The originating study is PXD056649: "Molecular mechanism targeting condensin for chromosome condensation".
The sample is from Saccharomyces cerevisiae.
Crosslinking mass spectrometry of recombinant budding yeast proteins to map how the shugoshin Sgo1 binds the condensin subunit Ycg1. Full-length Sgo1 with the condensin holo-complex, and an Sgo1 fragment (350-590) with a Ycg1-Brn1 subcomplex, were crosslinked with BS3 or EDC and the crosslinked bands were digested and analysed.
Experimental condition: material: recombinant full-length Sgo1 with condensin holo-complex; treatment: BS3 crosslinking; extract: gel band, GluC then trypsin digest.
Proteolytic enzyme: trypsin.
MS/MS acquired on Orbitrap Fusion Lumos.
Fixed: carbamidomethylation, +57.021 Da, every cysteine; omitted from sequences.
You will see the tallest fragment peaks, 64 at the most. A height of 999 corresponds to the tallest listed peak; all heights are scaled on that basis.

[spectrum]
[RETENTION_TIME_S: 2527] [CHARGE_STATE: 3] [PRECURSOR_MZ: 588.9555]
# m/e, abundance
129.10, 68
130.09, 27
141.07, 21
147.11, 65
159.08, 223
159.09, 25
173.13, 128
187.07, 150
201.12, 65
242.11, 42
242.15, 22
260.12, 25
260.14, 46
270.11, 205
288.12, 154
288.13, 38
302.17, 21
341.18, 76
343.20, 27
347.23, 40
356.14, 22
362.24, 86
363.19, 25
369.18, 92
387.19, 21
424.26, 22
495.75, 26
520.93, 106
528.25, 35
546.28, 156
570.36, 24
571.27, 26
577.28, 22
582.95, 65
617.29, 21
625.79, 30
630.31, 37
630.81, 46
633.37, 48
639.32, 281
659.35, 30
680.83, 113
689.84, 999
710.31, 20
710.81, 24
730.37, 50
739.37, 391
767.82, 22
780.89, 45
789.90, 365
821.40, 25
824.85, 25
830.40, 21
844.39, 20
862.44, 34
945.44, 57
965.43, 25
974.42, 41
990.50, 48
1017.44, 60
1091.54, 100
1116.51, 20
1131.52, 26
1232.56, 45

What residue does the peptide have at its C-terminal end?
K = lysine.

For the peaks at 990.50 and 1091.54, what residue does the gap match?
The peaks are 101.04 apart, matching threonine (T) with residue mass 101.05.

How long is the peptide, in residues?
It has 15 residues.

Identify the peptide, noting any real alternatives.
1) DATVTWTQNDRDSKK | almost certain, 99%

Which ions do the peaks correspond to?
129.10: y1-H2O, 130.09: y1-NH3, 147.11: y1, 159.08: a2, 159.09: immonium W, 173.13: internal TV-CO, 187.07: b2, 201.12: internal TV, 260.12: a3, 260.14: internal TW-CO, 270.11: b3-H2O, 288.12: b3, 288.13: internal TW, 302.17: internal TVT, 362.24: y3, 369.18: b4-H2O, 387.19: b4, 495.75: y8++, 546.28: y9++, 582.95: prec-H2O+++, 630.31: y10-H2O++, 630.81: y10-NH3++, 633.37: y5, 639.32: y10++, 680.83: y11-H2O++, 689.84: y11++, 730.37: y12-H2O++, 739.37: y12++, 780.89: y13-H2O++, 789.90: y13++, 862.44: y7, 990.50: y8, 1091.54: y9

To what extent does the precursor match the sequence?
Theoretical m/z 588.9552; mass error +0.5 ppm.

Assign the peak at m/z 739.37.
Assignment for m/z 739.37: y12++, i.e. the last 12 residues (VTWTQNDRDSKK), charge 2+.